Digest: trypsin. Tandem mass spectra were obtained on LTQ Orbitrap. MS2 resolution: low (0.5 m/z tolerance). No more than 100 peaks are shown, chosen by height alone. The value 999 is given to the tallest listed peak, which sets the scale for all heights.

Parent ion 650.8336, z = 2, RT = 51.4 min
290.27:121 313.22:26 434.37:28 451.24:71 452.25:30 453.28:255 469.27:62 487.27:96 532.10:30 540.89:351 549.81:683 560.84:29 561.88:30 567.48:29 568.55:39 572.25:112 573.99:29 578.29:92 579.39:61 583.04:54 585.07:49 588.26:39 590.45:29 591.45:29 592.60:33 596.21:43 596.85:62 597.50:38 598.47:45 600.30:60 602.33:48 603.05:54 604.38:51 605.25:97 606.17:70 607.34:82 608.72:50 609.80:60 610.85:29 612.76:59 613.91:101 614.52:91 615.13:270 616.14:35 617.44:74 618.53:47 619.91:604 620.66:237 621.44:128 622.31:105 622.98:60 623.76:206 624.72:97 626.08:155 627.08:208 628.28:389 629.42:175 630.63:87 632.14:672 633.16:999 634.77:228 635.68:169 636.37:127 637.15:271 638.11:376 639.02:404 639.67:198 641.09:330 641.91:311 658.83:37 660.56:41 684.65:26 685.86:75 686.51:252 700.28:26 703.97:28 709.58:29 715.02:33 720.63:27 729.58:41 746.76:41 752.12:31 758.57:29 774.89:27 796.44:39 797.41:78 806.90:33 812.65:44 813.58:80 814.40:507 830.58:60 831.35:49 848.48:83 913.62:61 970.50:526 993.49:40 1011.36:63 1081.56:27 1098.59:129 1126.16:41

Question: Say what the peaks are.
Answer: 313.22 b3-H2O, 469.27 b5-H2O, 487.27 b5, 549.81 y9^2, 572.25 y4, 796.44 y6-H2O, 797.41 y6-NH3, 814.40 y6, 970.50 y8, 1081.56 y9-NH3, 1098.59 y9

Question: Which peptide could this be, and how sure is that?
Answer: TTQGVQNLYDR(+6)
Reliability: 99%
Other contenders: nothing close

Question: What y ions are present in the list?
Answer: y4, y6, y8 and y9.

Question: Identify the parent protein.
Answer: Methylenetetrahydrofolate reductase 2 (MET13, P53128), residues 28 to 38.